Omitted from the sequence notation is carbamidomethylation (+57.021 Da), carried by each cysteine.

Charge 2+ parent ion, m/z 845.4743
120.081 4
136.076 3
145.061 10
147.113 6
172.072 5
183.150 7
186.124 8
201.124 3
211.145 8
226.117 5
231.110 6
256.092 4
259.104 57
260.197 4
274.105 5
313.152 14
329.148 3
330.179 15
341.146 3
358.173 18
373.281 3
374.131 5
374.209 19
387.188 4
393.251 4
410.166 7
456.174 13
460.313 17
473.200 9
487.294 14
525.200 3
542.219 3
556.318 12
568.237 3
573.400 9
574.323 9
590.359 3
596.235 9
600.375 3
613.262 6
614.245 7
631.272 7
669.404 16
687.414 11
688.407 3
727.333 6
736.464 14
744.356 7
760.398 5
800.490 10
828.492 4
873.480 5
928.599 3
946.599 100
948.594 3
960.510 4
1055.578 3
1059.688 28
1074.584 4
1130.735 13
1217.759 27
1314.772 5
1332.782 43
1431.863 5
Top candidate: SGNVDSALPIYLSLLK
P(correct): 99%
Molecular formula: C77H128N18O24
Precursor mass error: -0.5 ppm
Backbone bonds with an ion: 13 of 15
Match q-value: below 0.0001
From protein: MFS maltose permease (FUG_LOCUS392088, A0A4U9F0J8)
Protein positions: 347-362
Order not fixed by the main ion series: S1-G2, P9-I10
Fragment matches: {"147.11": "y1", "260.20": "y2", "373.28": "y3", "460.31": "y4", "573.40": "y5", "736.46": "y6", "946.60": "y8", "1059.69": "y9", "1130.74": "y10", "1217.76": "y11", "1332.78": "y12", "1431.86": "y13", "145.06": "b2", "259.10": "b3", "358.17": "b4", "473.20": "b5", "631.27": "b7", "744.36": "b8", "928.60": "y8-H2O", "600.38": "y11-H2O 2+", "1314.77": "y12-H2O", "341.15": "b4-NH3", "456.17": "b5-NH3", "542.22": "b6-H2O", "613.26": "b7-H2O", "614.25": "b7-NH3", "727.33": "b8-NH3", "231.11": "a3", "330.18": "a4", "172.07": "GN internal", "183.15": "LP-CO internal", "201.12": "LS internal", "211.15": "LP internal", "256.09": "DSA-H2O internal", "274.11": "DSA internal", "329.15": "NVD internal", "374.21": "PIY internal", "387.19": "DSAL internal", "487.29": "LPIY internal", "574.32": "PIYLS internal", "687.41": "PIYLSL internal", "136.08": "Y immonium"}

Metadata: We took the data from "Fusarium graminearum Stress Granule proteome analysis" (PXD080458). The sample material stems from Fusarium graminearum. Experimental condition: extract: stress granule-enriched fraction. Proteins were digested with trypsin. Data were collected on Q Exactive.